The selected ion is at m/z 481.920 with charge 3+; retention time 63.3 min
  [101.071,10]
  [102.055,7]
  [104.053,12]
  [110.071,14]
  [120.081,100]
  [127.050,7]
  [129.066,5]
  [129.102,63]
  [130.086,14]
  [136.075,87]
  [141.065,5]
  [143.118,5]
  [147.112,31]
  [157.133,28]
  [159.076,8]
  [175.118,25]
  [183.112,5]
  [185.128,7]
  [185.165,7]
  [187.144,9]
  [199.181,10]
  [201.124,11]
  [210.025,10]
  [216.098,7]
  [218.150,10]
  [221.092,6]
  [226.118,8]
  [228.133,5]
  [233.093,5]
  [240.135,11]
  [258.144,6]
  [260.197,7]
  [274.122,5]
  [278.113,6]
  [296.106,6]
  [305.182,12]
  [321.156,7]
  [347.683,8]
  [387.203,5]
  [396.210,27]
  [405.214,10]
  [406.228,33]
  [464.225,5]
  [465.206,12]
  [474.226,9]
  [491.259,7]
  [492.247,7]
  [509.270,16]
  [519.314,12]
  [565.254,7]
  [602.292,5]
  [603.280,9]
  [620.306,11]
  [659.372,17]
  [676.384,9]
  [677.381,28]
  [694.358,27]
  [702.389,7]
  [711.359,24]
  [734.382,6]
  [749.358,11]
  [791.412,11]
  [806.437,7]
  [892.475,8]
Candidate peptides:
#1 KEFSQFGTITSAK, probability 0.99
Modified residues: none; Formula: C65H102N16O21; Explained intensity: 51%; Backbone bonds with an ion: 10 of 12; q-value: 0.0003; From protein: RRM domain-containing protein (DPMN_183033, A0A9D4DQB0); Residues: 25-37; Observed mass: 1442.738 Da; Residues whose order the peaks leave open: K1-E2, G7-T8
Peak labels:
y(1) 147.112
y(2) 218.150
y(3) 305.182
y(4) 406.228
y(5) 519.314
y(7) 677.381
y(11)^3 396.210
b(2) 258.144
b(3) 405.214
b(4) 492.247
b(5) 620.306
y(1)-H2O 129.102
y(1)-NH3 130.086
y(2)-NH3 201.124
y(7)-H2O 659.372
y(8)-H2O 806.437
b(2)-H2O 240.135
b(3)-H2O 387.203
b(4)-H2O 474.226
b(5)-H2O 602.292
b(5)-NH3 603.280
b(6)-H2O 749.358
immonium Q 101.071
immonium E 102.055
immonium F 120.081

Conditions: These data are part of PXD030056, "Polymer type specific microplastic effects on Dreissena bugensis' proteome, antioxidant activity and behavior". Source species: Dreissena rostriformis bugensis. Conditions of this sample: material: digestive gland. Proteins were digested with trypsin. Spectrometer: Q Exactive HF-X.